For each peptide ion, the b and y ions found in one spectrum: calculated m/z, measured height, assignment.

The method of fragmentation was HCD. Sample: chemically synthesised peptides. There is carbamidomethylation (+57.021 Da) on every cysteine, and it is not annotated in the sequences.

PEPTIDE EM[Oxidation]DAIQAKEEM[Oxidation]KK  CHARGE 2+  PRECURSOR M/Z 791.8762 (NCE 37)
147.113	43	y1
275.208	52	y2
277.085	52	b2
392.112	65	b3
422.243	30	y3
463.149	91	b4
551.286	35	y4
560.805	9	y9++
576.233	17	b5
596.324	17	y10++
653.837	26	y11++
680.328	43	y5
808.423	57	y6
879.460	100	y7
1007.519	70	y8
1120.603	43	y9
1191.640	13	y10
1306.667	22	y11

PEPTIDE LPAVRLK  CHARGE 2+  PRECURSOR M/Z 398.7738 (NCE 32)
147.113	2	y1
211.144	4	b2
293.705	1	y5++
342.232	100	y6++
416.298	3	y3
515.366	23	y4
537.351	3	b5
586.404	68	y5
683.456	38	y6

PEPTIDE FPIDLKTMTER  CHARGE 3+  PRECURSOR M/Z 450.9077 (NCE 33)
175.119	73	y1
245.128	16	b2
304.162	4	y2
383.200	19	y6++
405.209	32	y3
439.742	23	y7++
473.239	11	b4
497.255	33	y8++
536.250	38	y4
553.797	34	y9++
602.324	33	y10++
637.297	100	y5
765.392	28	y6
878.476	13	y7
993.503	29	y8

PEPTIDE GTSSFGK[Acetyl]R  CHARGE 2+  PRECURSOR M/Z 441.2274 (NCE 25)
159.076	33	b2
175.119	8	y1
275.161	15	y4++
318.677	5	y5++
333.140	3	b4
345.224	4	y2
362.193	22	y6++
402.246	83	y3
412.717	4	y7++
549.314	77	y4
636.346	63	y5
723.378	100	y6

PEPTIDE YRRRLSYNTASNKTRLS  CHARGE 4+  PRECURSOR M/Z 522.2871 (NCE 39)
106.050	6	y1
219.134	2	y2
302.692	6	y5++
316.691	3	b4++
320.172	3	b2
332.523	2	b7+++
359.714	7	y6++
370.537	32	b8+++
375.235	14	y3
403.230	8	y7++
404.220	29	b9+++
427.899	7	b10+++
456.909	4	b11+++
476.283	100	y4
498.280	9	b7++
537.625	1	y14+++
546.294	3	y10++
555.302	55	b8++
571.304	5	b14+++
589.659	2	y15+++
604.378	38	y5
605.826	16	b9++
623.338	3	b15+++
641.344	20	b10++
684.860	9	b11++
718.421	31	y6
727.884	2	y13++
741.882	13	b12++
805.453	44	y7
876.490	7	y8

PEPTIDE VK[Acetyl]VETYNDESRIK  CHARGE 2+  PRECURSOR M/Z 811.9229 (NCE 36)
147.113	2	y1
260.197	3	y2
270.181	100	b2
369.250	14	b3
503.330	16	y4
632.373	20	y5
747.400	9	y6
861.442	15	y7
1024.506	24	y8
1125.553	34	y9
1254.596	49	y10
1353.664	51	y11

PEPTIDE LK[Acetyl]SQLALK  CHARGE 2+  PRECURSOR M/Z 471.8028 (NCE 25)
147.113	13	y1
260.197	7	y2
284.197	38	b2
331.234	6	y3
371.229	3	b3
415.261	21	y7++
444.318	5	y4
499.287	3	b4
572.377	10	y5
612.372	2	b5
659.409	100	y6
683.409	4	b6
796.493	3	b7
829.514	22	y7

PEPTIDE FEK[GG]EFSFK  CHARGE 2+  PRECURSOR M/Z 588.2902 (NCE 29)
147.113	40	y1
277.118	35	b2
294.181	22	y2
381.213	25	y3
450.235	17	y6++
514.756	8	y7++
519.256	22	b3
528.282	25	y4
648.299	10	b4
657.324	43	y5
795.367	7	b5
882.399	13	b6
899.462	100	y6
1028.505	35	y7
1029.468	18	b7